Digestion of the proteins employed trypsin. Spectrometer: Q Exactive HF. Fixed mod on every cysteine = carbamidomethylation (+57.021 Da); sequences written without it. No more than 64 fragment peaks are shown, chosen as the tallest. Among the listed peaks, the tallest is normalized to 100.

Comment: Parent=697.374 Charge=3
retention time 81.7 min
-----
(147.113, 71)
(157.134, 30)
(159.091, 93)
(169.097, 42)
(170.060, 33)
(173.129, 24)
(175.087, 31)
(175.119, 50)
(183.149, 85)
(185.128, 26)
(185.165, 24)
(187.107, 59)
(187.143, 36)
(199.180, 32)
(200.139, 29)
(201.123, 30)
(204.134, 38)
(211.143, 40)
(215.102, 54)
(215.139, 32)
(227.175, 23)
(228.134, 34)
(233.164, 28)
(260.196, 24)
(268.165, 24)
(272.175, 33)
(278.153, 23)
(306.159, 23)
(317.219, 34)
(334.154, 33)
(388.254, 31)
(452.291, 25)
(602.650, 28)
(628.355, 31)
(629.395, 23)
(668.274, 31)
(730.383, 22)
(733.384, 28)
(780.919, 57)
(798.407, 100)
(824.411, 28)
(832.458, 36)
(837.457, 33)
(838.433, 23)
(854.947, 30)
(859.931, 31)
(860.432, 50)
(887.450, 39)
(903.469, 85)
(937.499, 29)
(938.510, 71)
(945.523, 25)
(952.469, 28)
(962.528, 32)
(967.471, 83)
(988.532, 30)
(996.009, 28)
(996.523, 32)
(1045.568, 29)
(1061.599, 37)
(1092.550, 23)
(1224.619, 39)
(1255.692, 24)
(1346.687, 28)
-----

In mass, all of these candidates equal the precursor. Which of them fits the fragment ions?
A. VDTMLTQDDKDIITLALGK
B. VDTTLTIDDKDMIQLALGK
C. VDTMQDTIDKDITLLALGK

Option B: VDTTLTIDDKDMIQLALGK.

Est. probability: 99%
Fragment matches: 147.11 y1, 187.11 a2, 204.13 y2, 215.10 b2, 317.22 y3, 388.25 y4, 629.40 y6, 730.38 y13^2, 780.92 y14^2, 837.46 y15^2, 887.45 b16^2, 938.51 y17^2, 988.53 y9, 996.01 y18^2, 1346.69 y12